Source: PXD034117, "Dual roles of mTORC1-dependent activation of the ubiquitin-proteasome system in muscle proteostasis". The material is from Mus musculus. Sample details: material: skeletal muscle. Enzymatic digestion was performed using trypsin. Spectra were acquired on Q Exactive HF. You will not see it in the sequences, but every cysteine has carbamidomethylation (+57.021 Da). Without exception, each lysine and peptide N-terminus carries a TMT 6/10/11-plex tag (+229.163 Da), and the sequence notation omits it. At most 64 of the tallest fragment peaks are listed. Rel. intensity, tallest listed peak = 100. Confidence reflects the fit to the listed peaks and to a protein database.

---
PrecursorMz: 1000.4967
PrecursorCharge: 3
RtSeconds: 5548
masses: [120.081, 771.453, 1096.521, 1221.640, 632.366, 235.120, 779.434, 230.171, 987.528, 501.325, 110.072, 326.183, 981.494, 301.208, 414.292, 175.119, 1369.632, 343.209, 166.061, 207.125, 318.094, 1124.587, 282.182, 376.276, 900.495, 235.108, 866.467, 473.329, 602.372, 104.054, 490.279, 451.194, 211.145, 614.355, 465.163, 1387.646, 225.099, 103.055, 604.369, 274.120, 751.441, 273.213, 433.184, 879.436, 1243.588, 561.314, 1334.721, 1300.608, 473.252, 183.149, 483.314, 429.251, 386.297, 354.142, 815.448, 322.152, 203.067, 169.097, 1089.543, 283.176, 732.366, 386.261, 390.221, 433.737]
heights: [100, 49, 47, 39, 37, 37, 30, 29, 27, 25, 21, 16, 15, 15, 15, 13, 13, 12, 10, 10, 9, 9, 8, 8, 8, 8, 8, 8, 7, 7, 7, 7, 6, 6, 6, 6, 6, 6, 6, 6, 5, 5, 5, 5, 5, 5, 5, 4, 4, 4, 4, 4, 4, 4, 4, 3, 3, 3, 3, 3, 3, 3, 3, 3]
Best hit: ALSMFSDDFGSFMLPHSEPLAFPAR
P(correct): 99%
Modifications: only the fixed ones
Elemental formula: C135[13C]4H204N31[15N]O38S2
Calculated mass: 2998.4560 Da
Precursor mass error: +4.1 ppm
Protein match: Heat shock protein beta-7 (Hspb7, P35385)
Position in protein: 43-67
Observed mass: 2998.468 Da
Order not shown by the fragments: F12-M13, P19-L20, P23-A24
Assigned peaks:
m/z 104.054: imm M
m/z 110.072: imm H
m/z 120.081: imm F
m/z 169.097: int. PA
m/z 175.119: y1
m/z 183.149: int. LP-CO
m/z 203.067: int. SD
m/z 207.125: int. PH-CO
m/z 211.145: int. LP
m/z 225.099: int. HS
m/z 230.171: cleaved tag
m/z 235.108: int. FS
m/z 235.120: int. PH
m/z 273.213: a1
m/z 282.182: int. PLA
m/z 301.208: b1
m/z 318.094: int. SDD
m/z 322.152: int. PHS
m/z 326.183: y3-NH3
m/z 343.209: y3
m/z 354.142: int. HSE
m/z 386.297: a2
m/z 414.292: b2
m/z 429.251: int. PLAF
m/z 451.194: int. PHSE
m/z 465.163: int. FSDD
m/z 473.252: y4-NH3
m/z 473.329: a3
m/z 483.314: b3-H2O
m/z 490.279: y4
m/z 501.325: b3
m/z 561.314: y5
m/z 604.369: a4
m/z 614.355: b4-H2O
m/z 632.366: b4
m/z 751.441: a5
m/z 771.453: y7
m/z 779.434: b5
m/z 866.467: b6
m/z 900.495: y8
m/z 981.494: b7
m/z 987.528: y9
m/z 1096.521: b8
m/z 1124.587: y10
m/z 1221.640: y11
m/z 1243.588: b9
m/z 1300.608: b10
m/z 1334.721: y12
m/z 1369.632: b11-H2O
m/z 1387.646: b11